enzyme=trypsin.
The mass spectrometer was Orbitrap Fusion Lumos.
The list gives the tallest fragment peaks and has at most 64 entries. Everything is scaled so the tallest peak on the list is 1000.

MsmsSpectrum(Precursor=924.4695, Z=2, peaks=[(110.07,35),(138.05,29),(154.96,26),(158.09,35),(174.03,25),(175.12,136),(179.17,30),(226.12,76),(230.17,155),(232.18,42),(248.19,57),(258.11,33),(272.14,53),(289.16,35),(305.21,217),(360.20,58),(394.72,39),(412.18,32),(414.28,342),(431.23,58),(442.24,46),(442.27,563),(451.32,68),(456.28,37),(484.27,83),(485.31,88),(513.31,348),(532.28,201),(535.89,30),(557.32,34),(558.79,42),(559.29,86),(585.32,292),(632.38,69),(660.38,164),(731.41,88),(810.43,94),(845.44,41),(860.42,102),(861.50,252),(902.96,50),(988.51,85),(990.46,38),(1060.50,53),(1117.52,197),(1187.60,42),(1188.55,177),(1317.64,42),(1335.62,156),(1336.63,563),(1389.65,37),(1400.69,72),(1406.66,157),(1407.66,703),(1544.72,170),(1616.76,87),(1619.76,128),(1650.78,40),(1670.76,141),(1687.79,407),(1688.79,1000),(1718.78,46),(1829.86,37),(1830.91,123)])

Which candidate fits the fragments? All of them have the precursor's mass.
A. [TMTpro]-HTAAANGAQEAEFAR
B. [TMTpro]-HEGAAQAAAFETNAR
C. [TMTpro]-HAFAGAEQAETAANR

C ([TMTpro]-HAFAGAEQAETAANR). Tally of matched b and y ions: 3 for A, 4 for B and 18 for C.

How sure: confident, 99%
What each peak is:
y1 175.12
y2 289.16
y3 360.20
y4 431.23
y5 532.28
y8 860.42
y10 1060.50
y11 1117.52
y12 1188.55
y13 1335.62
y14 1406.66
b1 442.27
b2 513.31
b3 660.38
b4 731.41
b7 988.51
b8 2+ 558.79
b9 1187.60
y1-NH3 158.09
y2-NH3 272.14
a1 414.28
a2 485.31
a3 632.38
int(GAE) 258.11
immonium H 110.07
tag ion 305.21